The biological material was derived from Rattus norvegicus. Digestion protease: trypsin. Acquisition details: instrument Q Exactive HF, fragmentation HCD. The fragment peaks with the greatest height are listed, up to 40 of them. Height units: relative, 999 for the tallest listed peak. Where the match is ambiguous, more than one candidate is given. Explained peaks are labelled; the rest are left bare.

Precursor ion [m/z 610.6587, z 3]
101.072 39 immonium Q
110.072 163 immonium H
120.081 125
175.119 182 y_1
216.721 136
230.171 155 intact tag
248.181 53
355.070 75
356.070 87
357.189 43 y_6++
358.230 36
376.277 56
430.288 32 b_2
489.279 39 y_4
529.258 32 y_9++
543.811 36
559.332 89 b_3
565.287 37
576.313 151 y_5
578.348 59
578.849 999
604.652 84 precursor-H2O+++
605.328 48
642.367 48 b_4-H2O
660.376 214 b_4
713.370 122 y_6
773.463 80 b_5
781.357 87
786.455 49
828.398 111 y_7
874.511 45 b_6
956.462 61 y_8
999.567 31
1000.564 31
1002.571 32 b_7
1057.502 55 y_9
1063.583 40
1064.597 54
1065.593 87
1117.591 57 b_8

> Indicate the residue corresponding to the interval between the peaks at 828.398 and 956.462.
Delta = 128.064; match: glutamine (Q) (residue mass 128.059).

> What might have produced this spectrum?
[TMT6plex]-SLETLTQDHSNTVR (0.99)

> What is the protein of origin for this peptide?
Sodium leak channel NALCN (Nalcn, Q6Q760), residues 781 to 794.